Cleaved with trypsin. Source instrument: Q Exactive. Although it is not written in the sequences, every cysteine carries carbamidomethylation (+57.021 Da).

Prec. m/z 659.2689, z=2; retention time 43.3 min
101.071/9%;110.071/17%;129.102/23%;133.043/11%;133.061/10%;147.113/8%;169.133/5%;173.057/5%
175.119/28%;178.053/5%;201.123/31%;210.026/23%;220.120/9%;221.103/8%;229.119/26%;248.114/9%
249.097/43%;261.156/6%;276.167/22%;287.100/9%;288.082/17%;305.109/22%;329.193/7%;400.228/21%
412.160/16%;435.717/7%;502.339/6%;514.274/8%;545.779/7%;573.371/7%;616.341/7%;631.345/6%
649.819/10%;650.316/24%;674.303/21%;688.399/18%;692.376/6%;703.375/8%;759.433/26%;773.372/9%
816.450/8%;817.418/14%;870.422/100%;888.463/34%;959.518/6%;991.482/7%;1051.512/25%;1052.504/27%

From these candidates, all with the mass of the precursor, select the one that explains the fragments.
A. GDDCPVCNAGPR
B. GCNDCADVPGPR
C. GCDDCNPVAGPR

GDDCPVCNAGPR (A). In terms of matched b and y ions, the counts are 10 for A, 2 for B and 5 for C.

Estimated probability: 0.99
Fragment annotation: 870.422 [y8], 175.119 [y1], 674.303 [y6], 400.228 [y4], 288.082 [b3], 133.043 [immonium C(cam)], 773.372 [y7], 514.274 [y5], 435.717 [y8^2], 329.193 [y3], 173.057 [b2]